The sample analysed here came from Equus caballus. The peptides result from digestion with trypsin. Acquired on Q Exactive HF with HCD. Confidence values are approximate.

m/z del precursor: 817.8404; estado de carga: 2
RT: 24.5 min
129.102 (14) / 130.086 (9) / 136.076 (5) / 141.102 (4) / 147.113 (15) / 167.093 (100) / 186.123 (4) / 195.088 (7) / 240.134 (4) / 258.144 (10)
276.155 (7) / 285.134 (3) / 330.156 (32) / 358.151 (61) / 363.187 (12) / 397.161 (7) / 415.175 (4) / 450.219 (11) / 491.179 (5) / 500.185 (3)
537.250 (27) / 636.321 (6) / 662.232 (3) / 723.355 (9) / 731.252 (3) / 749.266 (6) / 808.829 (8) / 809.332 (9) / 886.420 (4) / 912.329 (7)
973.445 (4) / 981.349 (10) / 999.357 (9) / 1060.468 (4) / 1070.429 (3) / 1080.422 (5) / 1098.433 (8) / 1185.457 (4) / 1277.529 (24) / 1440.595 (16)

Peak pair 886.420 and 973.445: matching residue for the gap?
The observed gap, 87.025, agrees with the residue mass of serine (S), 87.032.

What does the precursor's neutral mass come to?
A neutral mass of 1633.666 Da follows from (m/z − 1.00728) × 2.

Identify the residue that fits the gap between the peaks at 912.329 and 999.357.
With a residue mass of 87.032, serine (S) matches the gap of 87.028.

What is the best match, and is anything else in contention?
H[+57.0215]YGC[+57.0215]SSYSVSSSEK
Assignment confidence: very likely

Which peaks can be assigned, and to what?
y1-H2O (129.102), y1-NH3 (130.086), imm(Y) (136.076), y1 (147.113), a1 (167.093), y2-H2O (258.144), y2 (276.155), a2 (330.156), b2 (358.151), y3 (363.187), b3-H2O (397.161), b3 (415.175), y4 (450.219), b8-H2O^2 (491.179), b8^2 (500.185), y5 (537.250), y6 (636.321), b5 (662.232), y7 (723.355), b6-H2O (731.252), b6 (749.266), parent-H2O^2 (808.829), parent-NH3^2 (809.332), y8 (886.420), b7 (912.329), y9 (973.445), b8-H2O (981.349), b8 (999.357), y10 (1060.468), a9 (1070.429), b9-H2O (1080.422), b9 (1098.433), b10 (1185.457), y12 (1277.529), y13 (1440.595)

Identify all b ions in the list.
b2, b3, b5, b6, b7, b8, b9 and b10.

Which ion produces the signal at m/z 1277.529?
The peak at m/z 1277.529 is assigned to y12, which represents the last 12 residues (GCSSYSVSSSEK), charge 1+.

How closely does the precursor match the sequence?
Taking 817.8412 as the calculated m/z, the error equals -1.0 ppm.

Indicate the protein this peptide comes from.
Cathepsin B (CTSB, A0A3Q2LB56), residues 269 to 282.